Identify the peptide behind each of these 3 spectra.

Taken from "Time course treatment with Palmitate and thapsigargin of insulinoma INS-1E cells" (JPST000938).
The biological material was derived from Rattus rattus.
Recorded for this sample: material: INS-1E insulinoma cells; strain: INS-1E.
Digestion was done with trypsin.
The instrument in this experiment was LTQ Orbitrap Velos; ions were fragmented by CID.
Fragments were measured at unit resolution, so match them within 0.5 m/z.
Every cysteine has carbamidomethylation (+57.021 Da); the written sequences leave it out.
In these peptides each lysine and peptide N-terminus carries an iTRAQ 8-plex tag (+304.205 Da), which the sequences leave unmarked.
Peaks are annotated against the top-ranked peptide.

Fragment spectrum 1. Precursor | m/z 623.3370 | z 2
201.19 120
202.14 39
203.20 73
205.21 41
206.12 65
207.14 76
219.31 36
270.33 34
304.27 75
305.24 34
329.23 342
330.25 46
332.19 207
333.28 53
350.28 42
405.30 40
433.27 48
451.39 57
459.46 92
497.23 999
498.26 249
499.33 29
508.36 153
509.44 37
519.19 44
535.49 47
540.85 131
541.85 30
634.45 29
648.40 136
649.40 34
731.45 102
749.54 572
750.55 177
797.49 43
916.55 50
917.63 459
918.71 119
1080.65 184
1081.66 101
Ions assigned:
329.23 → y2
497.23 → y4
498.26 → y4 M+1
535.49 → b2
648.40 → b3
649.40 → b3 M+1
731.45 → b4-H2O
749.54 → b4
750.55 → b4 M+1
917.63 → b6
918.71 → b6 M+1
1080.65 → b7
1081.66 → b7 M+1
Possible sequences:
  TELTPAYF: 99%
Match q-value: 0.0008
Stretches of unproven order: T1-E2, P5-A6

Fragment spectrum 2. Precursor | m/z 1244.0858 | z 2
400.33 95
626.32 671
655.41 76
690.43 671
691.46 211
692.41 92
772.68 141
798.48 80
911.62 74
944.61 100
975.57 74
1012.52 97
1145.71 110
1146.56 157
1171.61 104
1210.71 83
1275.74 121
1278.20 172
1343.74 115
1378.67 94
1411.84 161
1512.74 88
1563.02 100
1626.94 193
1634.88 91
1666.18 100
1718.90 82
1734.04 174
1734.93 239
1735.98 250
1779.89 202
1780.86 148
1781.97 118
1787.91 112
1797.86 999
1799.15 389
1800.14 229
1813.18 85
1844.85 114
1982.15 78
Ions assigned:
690.43 → y6
691.46 → y6 M+1
911.62 → b6
975.57 → y9
1012.52 → b7
1145.71 → y11
1512.74 → b13
1779.89 → b16-H2O
1797.86 → b16
Possible sequences:
  TTEAM[Oxidation]GTGSGEGLLGDGPVDM[Oxidation]R: 90%
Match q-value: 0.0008
Stretches of unproven order: T1-G6, G8-E11, G12-L13, L14-D16, G17-R22

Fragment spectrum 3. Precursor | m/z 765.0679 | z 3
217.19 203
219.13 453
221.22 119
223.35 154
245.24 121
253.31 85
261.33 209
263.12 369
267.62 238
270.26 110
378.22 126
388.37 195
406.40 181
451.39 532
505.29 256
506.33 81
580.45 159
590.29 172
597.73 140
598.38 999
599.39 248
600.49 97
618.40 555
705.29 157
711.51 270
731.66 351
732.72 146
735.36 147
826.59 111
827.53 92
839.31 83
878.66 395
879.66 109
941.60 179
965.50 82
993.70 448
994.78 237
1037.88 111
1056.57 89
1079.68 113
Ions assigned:
378.22 → a1
406.40 → b1
451.39 → y1
505.29 → b2
506.33 → b2 M+1
580.45 → y2-H2O
598.38 → y2
599.39 → y2 M+1
618.40 → b3
711.51 → y3
731.66 → b4
732.72 → b4 M+1
826.59 → y4
878.66 → b5
879.66 → b5 M+1
941.60 → y5
993.70 → b6
994.78 → b6 M+1
1056.57 → y6
Possible sequences:
  TVILM[Oxidation]DPFDDDLM[Oxidation]K: 99%
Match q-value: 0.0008
Stretches of unproven order: P7-F8